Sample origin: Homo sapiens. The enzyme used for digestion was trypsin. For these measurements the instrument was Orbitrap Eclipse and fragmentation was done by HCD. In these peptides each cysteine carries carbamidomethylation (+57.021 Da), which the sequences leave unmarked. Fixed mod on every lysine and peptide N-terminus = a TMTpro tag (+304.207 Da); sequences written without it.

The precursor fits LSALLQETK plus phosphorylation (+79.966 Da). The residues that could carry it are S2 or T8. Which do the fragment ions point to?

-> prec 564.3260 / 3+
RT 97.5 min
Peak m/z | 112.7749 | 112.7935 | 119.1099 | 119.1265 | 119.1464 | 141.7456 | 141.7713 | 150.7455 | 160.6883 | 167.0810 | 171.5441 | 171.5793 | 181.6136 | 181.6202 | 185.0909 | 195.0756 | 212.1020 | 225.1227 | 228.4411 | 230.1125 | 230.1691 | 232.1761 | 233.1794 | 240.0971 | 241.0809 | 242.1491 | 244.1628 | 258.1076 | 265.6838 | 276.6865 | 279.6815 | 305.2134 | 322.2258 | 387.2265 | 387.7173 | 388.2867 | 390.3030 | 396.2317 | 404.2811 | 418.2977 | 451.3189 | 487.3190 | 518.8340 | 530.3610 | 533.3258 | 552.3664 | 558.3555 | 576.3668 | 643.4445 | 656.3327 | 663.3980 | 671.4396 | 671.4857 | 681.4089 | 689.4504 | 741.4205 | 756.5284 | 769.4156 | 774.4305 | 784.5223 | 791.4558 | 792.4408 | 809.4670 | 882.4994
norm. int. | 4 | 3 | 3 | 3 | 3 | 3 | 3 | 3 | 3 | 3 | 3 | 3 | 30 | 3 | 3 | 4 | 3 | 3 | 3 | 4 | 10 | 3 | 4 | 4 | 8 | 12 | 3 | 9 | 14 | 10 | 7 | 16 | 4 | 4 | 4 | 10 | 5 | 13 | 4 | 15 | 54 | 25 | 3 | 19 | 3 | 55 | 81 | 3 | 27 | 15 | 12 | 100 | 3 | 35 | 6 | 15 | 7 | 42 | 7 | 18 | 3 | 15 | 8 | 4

Site assignment: S2 (LS[Phospho]ALLQETK). Supporting ion data: y2 at 552.3664, y3 at 681.4089 and b4 at 769.4156. Fit: S2, not T8.

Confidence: 99%
Peak assignments:
- 230.1125: internal-QE-CO
- 240.0971: internal-QE-H2O
- 242.1491: internal-LQ
- 258.1076: internal-QE
- 276.6865: y2++
- 305.2134: tag ion
- 390.3030: a1
- 396.2317: y4-H2O++
- 418.2977: b1
- 451.3189: y1
- 487.3190: b2-H3PO4
- 552.3664: y2
- 558.3555: b3-H3PO4
- 656.3327: b3
- 663.3980: y3-H2O
- 671.4396: b4-H3PO4
- 681.4089: y3
- 741.4205: a4
- 769.4156: b4
- 784.5223: b5-H3PO4
- 791.4558: y4-H2O
- 792.4408: y4-NH3
- 809.4670: y4
- 882.4994: b5